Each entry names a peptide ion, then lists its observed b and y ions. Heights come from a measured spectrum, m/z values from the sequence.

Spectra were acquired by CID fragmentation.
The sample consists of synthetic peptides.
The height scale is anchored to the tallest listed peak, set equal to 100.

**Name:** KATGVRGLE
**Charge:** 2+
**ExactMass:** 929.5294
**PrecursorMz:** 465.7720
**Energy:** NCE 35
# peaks
(148.060 2)(y1) (200.139 7)(b2)
(301.187 2)(b3) (358.208 1)(b4)
(366.206 1)(y7++) (392.245 14)(b8++)
(401.725 5)(y8++) (457.277 100)(b5)
(474.267 3)(y4) (573.336 3)(y5)
(613.378 1)(b6) (630.357 11)(y6)
(731.405 42)(y7) (783.484 1)(b8)
(802.442 43)(y8)

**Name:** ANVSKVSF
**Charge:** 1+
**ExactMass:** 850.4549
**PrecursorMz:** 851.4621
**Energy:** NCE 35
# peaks
(285.156 4)(b3) (372.188 14)(b4)
(480.282 8)(y4) (500.283 21)(b5)
(567.314 9)(y5) (599.351 100)(b6)
(666.382 13)(y6) (686.383 41)(b7)

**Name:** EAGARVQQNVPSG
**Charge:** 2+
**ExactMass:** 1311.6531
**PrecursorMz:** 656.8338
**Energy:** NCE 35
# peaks
(260.124 44)(y3) (359.193 2)(y4)
(477.741 3)(b9++) (485.247 2)(b5)
(527.275 20)(b10++) (575.802 5)(b11++)
(584.315 2)(b6) (601.294 3)(y6)
(619.318 5)(b12++) (712.374 4)(b7)
(729.353 1)(y7) (840.432 3)(b8)
(954.475 4)(b9) (1053.544 100)(b10)
(1055.559 3)(y10)

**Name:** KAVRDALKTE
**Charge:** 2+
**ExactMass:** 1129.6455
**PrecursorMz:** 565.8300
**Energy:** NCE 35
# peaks
(249.108 32)(y2) (377.203 14)(y3)
(441.780 100)(b8++) (466.264 7)(y8++)
(490.287 3)(y4) (492.303 59)(b9++)
(501.783 20)(y9++) (641.373 6)(b6)
(754.457 52)(b7) (832.452 6)(y7)
(882.552 57)(b8) (983.600 4)(b9)
(1002.558 6)(y9)

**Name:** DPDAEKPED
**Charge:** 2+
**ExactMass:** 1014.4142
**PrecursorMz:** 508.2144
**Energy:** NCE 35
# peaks
(213.087 23)(b2) (244.621 4)(y4++)
(263.087 1)(y2) (328.114 47)(b3)
(328.648 7)(b6++) (360.140 41)(y3)
(399.151 57)(b4) (402.175 11)(y7++)
(441.696 35)(b8++) (450.701 62)(y8++)
(488.235 66)(y4) (528.194 43)(b5)
(617.278 100)(y5) (656.289 17)(b6)
(688.315 56)(y6) (753.341 2)(b7)
(803.342 56)(y7) (882.384 30)(b8)

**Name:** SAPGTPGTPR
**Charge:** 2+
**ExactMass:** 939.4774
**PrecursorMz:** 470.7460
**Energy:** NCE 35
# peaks
(391.711 100)(y8++) (414.198 4)(b5)
(527.294 8)(y5) (782.416 2)(y8)

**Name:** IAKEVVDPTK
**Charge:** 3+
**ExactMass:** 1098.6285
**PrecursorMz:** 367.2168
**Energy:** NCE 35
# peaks
(147.113 4)(y1) (157.115 6)(b3++)
(173.110 6)(y3++) (185.128 10)(b2)
(221.637 2)(b4++) (230.624 9)(y4++)
(248.160 3)(y2) (271.171 4)(b5++)
(280.158 6)(y5++) (313.223 2)(b3)
(320.705 19)(b6++) (329.692 4)(y6++)
(345.213 51)(y3) (378.219 28)(b7++)
(426.745 2)(b8++) (442.266 6)(b4)
(458.261 49)(y8++) (460.240 42)(y4)
(477.269 6)(b9++) (493.779 100)(y9++)
(541.334 14)(b5) (559.309 7)(y5)
(640.403 5)(b6) (658.377 1)(y6)
(755.430 2)(b7) (787.420 4)(y7)

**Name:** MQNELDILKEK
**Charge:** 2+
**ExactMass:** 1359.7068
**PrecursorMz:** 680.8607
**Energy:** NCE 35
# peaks
(260.106 20)(b2) (276.155 11)(y2)
(374.149 7)(b3) (404.250 16)(y3)
(503.192 14)(b4) (517.334 50)(y4)
(551.311 25)(y9++) (607.808 14)(b10++)
(615.340 20)(y10++) (616.276 16)(b5)
(630.419 52)(y5) (731.303 23)(b6)
(745.445 30)(y6) (844.387 14)(b7)
(858.529 48)(y7) (957.471 14)(b8)
(987.572 25)(y8) (1085.566 9)(b9)
(1101.615 100)(y9) (1214.609 20)(b10)
(1229.674 5)(y10)

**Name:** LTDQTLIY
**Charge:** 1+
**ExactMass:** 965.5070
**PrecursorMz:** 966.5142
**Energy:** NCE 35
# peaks
(330.166 1)(b3) (458.225 7)(b4)
(559.272 8)(b5) (637.356 8)(y5)
(672.356 49)(b6) (785.440 100)(b7)

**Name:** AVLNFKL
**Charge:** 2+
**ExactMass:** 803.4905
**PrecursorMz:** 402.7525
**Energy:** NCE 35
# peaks
(132.102 6)(y1) (171.113 32)(b2)
(260.197 2)(y2) (284.197 8)(b3)
(317.700 12)(y5++) (337.205 6)(b6++)
(367.234 2)(y6++) (521.308 21)(y4)
(545.308 5)(b5) (634.392 100)(y5)
(673.403 18)(b6)

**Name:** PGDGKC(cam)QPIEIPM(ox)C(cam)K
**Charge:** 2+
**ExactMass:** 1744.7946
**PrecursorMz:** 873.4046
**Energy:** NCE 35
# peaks
(270.108 1)(b3) (307.143 5)(y2)
(453.725 2)(y7++) (454.179 3)(y3)
(455.225 9)(b5) (551.232 59)(y4)
(598.292 1)(b11++) (615.255 2)(b6)
(646.296 5)(y10++) (664.316 22)(y5)
(710.343 2)(y11++) (720.336 1)(b13++)
(738.854 25)(y12++) (743.314 27)(b7)
(793.358 14)(y6) (796.367 7)(y13++)
(800.352 7)(b14++) (824.878 6)(y14++)
(840.367 15)(b8) (906.442 2)(y7)
(953.451 15)(b9) (1003.495 35)(y8)
(1082.494 31)(b10) (1131.554 3)(y9)
(1195.578 100)(b11) (1291.584 12)(y10)
(1292.630 3)(b12) (1439.666 3)(b13)

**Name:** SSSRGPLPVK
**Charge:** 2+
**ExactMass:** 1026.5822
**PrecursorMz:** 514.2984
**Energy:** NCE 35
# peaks
(147.113 3)(y1) (246.181 3)(y2)
(343.234 48)(y3) (391.711 35)(b8++)
(418.204 8)(b4) (427.266 18)(y8++)
(441.246 8)(b9++) (456.318 1)(y4)
(470.782 4)(y9++) (475.226 3)(b5)
(553.371 2)(y5) (572.279 1)(b6)
(610.392 6)(y6) (685.363 100)(b7)
(782.416 2)(b8) (853.525 11)(y8)
(881.484 53)(b9)